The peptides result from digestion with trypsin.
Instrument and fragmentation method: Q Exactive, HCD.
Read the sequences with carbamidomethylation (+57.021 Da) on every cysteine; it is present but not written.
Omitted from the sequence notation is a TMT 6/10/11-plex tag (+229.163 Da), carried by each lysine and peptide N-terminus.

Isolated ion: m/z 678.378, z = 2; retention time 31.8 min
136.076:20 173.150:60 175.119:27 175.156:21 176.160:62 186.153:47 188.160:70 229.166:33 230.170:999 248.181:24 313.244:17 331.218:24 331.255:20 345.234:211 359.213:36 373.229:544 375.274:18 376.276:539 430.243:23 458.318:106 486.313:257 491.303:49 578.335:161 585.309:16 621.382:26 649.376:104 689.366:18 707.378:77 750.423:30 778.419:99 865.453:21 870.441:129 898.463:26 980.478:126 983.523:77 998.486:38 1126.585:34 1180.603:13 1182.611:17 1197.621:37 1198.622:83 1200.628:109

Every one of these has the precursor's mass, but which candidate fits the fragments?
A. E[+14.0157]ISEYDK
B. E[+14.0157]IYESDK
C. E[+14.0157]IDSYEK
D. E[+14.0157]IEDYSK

It's B: E[+14.0157]IYESDK.

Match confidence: very likely
What each peak is: 136.076 (imm Y) | 230.170 (cleaved tag) | 345.234 (a1) | 373.229 (b1) | 376.276 (y1) | 458.318 (a2) | 486.313 (b2) | 491.303 (y2) | 578.335 (y3) | 621.382 (a3) | 649.376 (b3) | 689.366 (y4-H2O) | 707.378 (y4) | 750.423 (a4) | 778.419 (b4) | 865.453 (b5) | 870.441 (y5) | 980.478 (b6) | 983.523 (y6)